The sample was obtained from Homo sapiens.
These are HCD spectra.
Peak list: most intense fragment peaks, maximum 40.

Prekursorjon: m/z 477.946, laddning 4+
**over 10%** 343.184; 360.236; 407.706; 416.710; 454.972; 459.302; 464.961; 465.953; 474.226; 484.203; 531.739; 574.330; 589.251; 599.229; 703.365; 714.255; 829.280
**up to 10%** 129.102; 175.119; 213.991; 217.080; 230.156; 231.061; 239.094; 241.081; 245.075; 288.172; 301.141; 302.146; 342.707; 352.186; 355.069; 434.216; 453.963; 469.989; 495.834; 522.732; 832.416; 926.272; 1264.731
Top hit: EEKDDDDDDEEDVGKR
Posterior probability: 0.99
Next best: none close
PTMs: none
Formula: C73H113N21O39
Calculated monoisotopic mass: 1907.7505 Da
Matched intensity: 53%
From protein: Protein MAK16 homolog (MAK16, Q9BXY0)
Position in protein: 203-218
Organism: Homo sapiens
Order not fixed by the main ion series: E1-D6, G14-K15
Ion assignments: 175.119 y1, 217.080 internal-DE-CO, 230.156 y4++, 231.061 internal-DD, 241.081 b2-H2O, 245.075 internal-DE, 343.184 y6-H2O++, 352.186 y6++, 360.236 y3, 407.706 y7-H2O++, 416.710 y7++, 459.302 y4, 474.226 y8++, 484.203 b4-H2O, 522.732 y9-H2O++, 531.739 y9++, 574.330 y5, 589.251 y10++, 599.229 b5-H2O, 703.365 y6, 714.255 b6-H2O, 829.280 b7-H2O, 832.416 y7